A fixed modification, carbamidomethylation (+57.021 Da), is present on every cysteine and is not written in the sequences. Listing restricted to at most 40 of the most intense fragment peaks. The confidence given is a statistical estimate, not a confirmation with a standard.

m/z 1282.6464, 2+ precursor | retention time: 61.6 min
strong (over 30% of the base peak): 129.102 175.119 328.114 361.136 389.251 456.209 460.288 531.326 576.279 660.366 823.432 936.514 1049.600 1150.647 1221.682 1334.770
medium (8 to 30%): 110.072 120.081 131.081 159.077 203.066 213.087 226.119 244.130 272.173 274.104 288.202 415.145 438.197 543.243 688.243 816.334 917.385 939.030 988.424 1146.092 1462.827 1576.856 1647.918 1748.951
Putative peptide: SADSPDDKTANQLATILYEAATLR - 99%
Modifications: none
Molecular formula: C109H178N30O41
Calculated mass: 2563.2766 Da
Matched intensity: 83%
Bonds covered: 20 of 23
Measured neutral mass: 2563.278 Da
Residues the ladder does not order: S1-A2, P5-D7
Annotation: a2 131.081; b2 159.077; y1 175.119; int. DS 203.066; int. PD 213.087; int. DK 244.130; b3 274.104; y2 288.202; int. PDD 328.114; b4 361.136; y3 389.251; int. DSPD 415.145; int. PDDK 456.209; y4 460.288; y5 531.326; y6 660.366; b7 688.243; b8 816.334; y7 823.432; b9 917.385; y8 936.514; y17 2+ 939.030; b10 988.424; y9 1049.600; y21 2+ 1146.092; y10 1150.647; y11 1221.682; y12 1334.770; y13 1462.827; y15 1647.918; y16 1748.951

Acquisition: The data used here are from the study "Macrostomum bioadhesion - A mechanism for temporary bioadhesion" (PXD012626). Taxon: Macrostomum lignano. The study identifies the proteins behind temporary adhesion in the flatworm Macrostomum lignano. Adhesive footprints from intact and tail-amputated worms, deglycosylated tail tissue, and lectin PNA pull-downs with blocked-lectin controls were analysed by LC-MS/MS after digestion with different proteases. The sample: strain: DV1. Protease used: trypsin. The fragmentation method was HCD, and the measurements were made on Q Exactive.